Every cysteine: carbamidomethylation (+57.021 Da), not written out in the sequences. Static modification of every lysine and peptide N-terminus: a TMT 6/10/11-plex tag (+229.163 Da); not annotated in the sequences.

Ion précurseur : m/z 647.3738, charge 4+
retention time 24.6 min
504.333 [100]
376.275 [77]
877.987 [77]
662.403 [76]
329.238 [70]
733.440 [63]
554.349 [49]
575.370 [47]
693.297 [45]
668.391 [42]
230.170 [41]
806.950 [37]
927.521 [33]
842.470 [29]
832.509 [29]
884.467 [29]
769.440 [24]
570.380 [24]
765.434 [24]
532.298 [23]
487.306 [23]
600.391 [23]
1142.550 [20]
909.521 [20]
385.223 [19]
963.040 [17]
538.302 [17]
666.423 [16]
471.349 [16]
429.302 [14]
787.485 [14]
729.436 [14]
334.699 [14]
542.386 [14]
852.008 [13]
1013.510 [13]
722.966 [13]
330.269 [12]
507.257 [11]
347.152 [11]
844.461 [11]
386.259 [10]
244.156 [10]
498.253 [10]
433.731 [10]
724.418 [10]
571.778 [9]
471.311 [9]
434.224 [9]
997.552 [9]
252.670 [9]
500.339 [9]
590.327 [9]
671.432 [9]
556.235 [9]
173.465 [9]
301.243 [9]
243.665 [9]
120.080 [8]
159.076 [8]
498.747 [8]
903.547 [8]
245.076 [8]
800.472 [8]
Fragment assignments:
mz,ion
376.275,y1 +K
504.333,y2 +Q
252.670,y2++
575.370,y3 +A
662.403,y4 +S
733.440,y5 +A
832.509,y6 +V
903.547,y7 +A
666.423,y9++ +KA
722.966,y10++ +L
787.485,y11++ +E
852.008,y12++ +E
909.521,y13++ +D
329.238,b1 +V
554.349,b3 +PQ
668.391,b4 +N
769.440,b5 +T
884.467,b6 +D
1013.510,b7 +E
1142.550,b8 +E
806.950,b10++ +LK
842.470,b11++ +A
877.987,b12++ +A
927.521,b13++ +V
963.040,b14++ +A
487.306,y2-NH3
244.156,y2-NH3++
997.552,b15-H2O++
301.243,a1
159.076,AS internal
245.076,DE internal
429.302,KA internal
471.349,LK internal
500.339,KAA internal
542.386,LKA internal
556.235,PQNTD internal
600.391,ELK internal
671.432,ELKA internal
729.436,EELK internal
230.170,tag ion
Putative peptide: VPQNTDEELKAAVASAQK
Probability: 99%
Modifications: only the fixed ones
Chemical formula: C104[13C]12H195N26[15N]3O36
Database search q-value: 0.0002
From protein: methylmalonate-semialdehyde dehydrogenase (CoA acylating) (CTHT_0053600, G0SBH5)
Residues: 125-142
Observed mass: 2585.466 Da
Order taken from the database: P2-Q3

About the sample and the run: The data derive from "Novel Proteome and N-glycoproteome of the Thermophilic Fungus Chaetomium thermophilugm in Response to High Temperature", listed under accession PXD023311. The sample originates from Thermochaetoides thermophila. Sample conditions: strain: CGMCC 3.17990; material: mycelium; medium: CCM medium; time: 3 days growth; temperature: 30, 50 and 55 °C mixed in one TMT set; fraction: 3. Cleavage enzyme: trypsin. Spectra were acquired by HCD fragmentation; the instrument was Q Exactive Plus.